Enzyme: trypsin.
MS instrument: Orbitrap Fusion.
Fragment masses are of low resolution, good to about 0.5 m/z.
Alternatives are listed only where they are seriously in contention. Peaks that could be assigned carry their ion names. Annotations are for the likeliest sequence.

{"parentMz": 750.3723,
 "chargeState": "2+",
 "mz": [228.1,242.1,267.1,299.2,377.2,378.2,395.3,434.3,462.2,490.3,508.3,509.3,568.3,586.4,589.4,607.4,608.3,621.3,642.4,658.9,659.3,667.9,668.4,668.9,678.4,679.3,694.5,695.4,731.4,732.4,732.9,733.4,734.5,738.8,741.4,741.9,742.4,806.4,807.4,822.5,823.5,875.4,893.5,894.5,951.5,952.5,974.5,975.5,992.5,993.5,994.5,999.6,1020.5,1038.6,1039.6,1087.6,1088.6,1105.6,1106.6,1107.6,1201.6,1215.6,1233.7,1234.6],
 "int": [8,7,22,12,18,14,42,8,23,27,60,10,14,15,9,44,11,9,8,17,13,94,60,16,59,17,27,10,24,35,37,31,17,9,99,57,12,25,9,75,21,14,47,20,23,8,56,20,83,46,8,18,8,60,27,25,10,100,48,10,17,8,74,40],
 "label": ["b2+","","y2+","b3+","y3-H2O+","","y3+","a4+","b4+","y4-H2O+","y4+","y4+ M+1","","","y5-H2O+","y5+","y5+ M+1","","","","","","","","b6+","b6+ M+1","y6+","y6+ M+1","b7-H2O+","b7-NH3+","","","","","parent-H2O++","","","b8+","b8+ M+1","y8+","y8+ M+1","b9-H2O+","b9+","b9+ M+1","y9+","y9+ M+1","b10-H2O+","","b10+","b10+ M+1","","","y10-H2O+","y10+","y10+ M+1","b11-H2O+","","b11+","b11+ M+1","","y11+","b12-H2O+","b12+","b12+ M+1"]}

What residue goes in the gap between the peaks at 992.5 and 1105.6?
The two peaks differ by 113.1; this matches leucine or isoleucine (L/I), residue mass 113.1.

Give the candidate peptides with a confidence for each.
VQAYSEAGSVIQTF (confident)

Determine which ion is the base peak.
The signal at m/z 1105.6 corresponds to b11+, namely the first 11 residues (VQAYSEAGSVI), charge 1+.

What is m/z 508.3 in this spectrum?
Identity of m/z 508.3: y4+ - the last 4 residues (IQTF), charge 1+.

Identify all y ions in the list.
y2, y3, y4, y5, y6, y8, y9, y10 and y11.

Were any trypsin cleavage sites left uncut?
Count: 0.